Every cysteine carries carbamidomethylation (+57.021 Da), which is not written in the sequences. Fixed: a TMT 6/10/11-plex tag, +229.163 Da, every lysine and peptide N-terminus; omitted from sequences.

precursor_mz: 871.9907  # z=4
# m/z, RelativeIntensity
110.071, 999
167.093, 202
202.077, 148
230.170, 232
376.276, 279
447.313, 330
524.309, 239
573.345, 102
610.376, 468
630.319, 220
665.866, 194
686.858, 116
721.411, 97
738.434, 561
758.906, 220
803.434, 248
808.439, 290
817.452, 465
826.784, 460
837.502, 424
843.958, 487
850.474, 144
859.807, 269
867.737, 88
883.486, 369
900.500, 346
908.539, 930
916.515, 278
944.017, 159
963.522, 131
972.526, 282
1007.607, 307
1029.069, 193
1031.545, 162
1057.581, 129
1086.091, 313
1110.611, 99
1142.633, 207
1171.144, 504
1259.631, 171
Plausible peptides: {"ETETKPGEWVAISGIGGLGHVAVQYAK": 0.99}
Modifications: only the fixed ones
Chemical formula: C150[13C]12H257N36[15N]3O45
Calculated monoisotopic mass: 3483.9334 Da
Mass error: +0.1 ppm
Bond coverage: 20 of 26
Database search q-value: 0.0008
Observed mass: 3483.934 Da
Residues the ladder does not order: E1-K5, P6-E8
Annotation: Imm-H = 110.071, y6 = 908.539, y4 = 738.434, b19²⁺ = 1171.144, b11²⁺ = 843.958, y3 = 610.376, b20³⁺ = 826.784, y5 = 837.502, b22³⁺ = 883.486, b12²⁺ = 900.500, y2 = 447.313, b17²⁺ = 1086.091, y7 = 1007.607, b10²⁺ = 808.439, b14²⁺ = 972.526, y1 = 376.276, b23³⁺ = 916.515, b21³⁺ = 859.807, b5²⁺ = 524.309, cleaved tag = 230.170, b9²⁺ = 758.906, b18²⁺ = 1142.633, b8²⁺ = 665.866, b15²⁺ = 1029.069, b13²⁺ = 944.017, b14-H2O²⁺ = 963.522, b16²⁺ = 1057.581, y4-NH3 = 721.411, precursor-NH3⁴⁺ = 867.737

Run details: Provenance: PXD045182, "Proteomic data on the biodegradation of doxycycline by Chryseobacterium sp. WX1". Organism: Chryseobacterium sp. P567. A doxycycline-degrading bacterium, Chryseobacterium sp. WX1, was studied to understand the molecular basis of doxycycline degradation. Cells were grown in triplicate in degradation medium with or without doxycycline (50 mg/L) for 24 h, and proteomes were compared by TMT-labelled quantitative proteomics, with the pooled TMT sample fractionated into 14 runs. Recorded for this sample: strain: WX1; material: cells; time: 24 h; medium: doxycycline degradation medium. Proteins were subjected to digestion with trypsin. Tandem mass spectra were obtained on Orbitrap Exploris 480 by means of HCD fragmentation.